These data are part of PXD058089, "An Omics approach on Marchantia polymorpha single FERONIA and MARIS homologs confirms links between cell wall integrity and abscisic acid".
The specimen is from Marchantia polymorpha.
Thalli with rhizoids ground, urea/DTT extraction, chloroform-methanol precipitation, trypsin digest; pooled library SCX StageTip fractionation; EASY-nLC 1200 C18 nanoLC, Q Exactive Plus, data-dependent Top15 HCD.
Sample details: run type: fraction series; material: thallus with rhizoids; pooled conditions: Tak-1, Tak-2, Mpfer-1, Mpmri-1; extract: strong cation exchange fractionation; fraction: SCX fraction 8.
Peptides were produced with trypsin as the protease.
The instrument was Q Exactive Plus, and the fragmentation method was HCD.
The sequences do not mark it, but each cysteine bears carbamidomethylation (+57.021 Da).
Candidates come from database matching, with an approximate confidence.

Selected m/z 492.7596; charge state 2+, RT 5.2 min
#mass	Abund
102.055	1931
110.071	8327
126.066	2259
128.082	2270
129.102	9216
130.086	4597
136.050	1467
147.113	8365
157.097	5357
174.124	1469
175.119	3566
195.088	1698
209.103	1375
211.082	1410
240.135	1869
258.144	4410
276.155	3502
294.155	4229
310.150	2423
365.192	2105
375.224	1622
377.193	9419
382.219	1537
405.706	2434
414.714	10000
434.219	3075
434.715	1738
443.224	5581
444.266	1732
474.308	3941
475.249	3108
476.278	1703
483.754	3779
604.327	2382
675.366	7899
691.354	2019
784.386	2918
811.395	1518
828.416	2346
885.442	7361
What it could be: {"VGH(+15.99)AQTVEK": 0.90}
PTMs: oxidation on H3
Monoisotopic mass: 983.5036 Da
Precursor mass error: +1.1 ppm
Bond coverage: 7 of 8
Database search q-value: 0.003
Neutral mass: 983.505 Da
Order not fixed by the main ion series: Q5-T6
Peak identities: imm. E at 102.06 | imm. H at 110.07 | a2 at 129.10 | y1-17 at 130.09 | y1 at 147.11 | b2 at 157.10 | int(GH(+15.99)) at 211.08 | y2-18 at 258.14 | y2 at 276.16 | y5-17^2 at 294.16 | b3 at 310.15 | y3 at 375.22 | y7-18^2 at 405.71 | y7^2 at 414.71 | y8-18^2 at 434.22 | y8-17^2 at 434.72 | y8^2 at 443.22 | p-18^2 at 483.75 | y5 at 604.33 | y6 at 675.37 | b7-18 at 691.35 | y7-17 at 811.40 | y7 at 828.42 | y8 at 885.44